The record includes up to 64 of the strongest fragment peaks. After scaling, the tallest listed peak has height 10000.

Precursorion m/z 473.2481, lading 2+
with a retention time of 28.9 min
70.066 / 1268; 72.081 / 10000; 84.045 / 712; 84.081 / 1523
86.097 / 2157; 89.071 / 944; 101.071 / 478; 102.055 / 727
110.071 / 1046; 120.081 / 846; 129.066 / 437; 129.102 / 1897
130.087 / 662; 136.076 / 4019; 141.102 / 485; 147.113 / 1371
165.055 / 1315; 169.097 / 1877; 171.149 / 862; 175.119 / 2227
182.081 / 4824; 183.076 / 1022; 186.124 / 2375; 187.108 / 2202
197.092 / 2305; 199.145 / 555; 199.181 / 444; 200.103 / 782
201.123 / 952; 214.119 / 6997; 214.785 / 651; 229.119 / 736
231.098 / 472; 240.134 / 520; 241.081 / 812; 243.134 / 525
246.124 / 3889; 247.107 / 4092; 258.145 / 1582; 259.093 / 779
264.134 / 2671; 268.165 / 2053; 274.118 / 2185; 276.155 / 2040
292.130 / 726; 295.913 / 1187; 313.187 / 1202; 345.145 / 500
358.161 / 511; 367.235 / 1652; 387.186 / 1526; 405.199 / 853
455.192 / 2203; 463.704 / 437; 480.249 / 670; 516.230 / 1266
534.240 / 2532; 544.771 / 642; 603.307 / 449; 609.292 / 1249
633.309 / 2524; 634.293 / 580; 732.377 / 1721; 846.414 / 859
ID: VNVVEQ(+0.98)EK
Reliability: very high, 99%
Chemical formula: C40H68N10O16; Calculated mass: 944.4815 Da; Mass error: +0.2 ppm; Share of listed intensity explained: 44%; Bonds covered: 7 of 7; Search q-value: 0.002; Residues the ladder does not order: none
Fragment ions: {"Imm-V": 72.081, "Imm-E-H2O": 84.045, "Imm-K-NH3": 84.081, "Imm-E": 102.055, "y1-H2O": 129.102, "y1-NH3": 130.087, "y1": 147.113, "a2": 186.124, "b2-NH3": 197.092, "b2": 214.119, "y2-H2O": 258.145, "y2": 276.155, "b3": 313.187, "int. VEQ(+0.98)": 358.161, "y3-H2O": 387.186, "y3": 405.199, "y4-H2O": 516.230, "y4": 534.240, "y5": 633.309, "y6": 732.377, "y7": 846.414}

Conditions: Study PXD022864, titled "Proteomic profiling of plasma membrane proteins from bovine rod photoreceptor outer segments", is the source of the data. The study's record names Bos taurus and Mus musculus. Conditions of this sample: material: retina serial section; section number: 1. Enzyme: trypsin. Fragmentation: HCD; instrument: Q Exactive HF.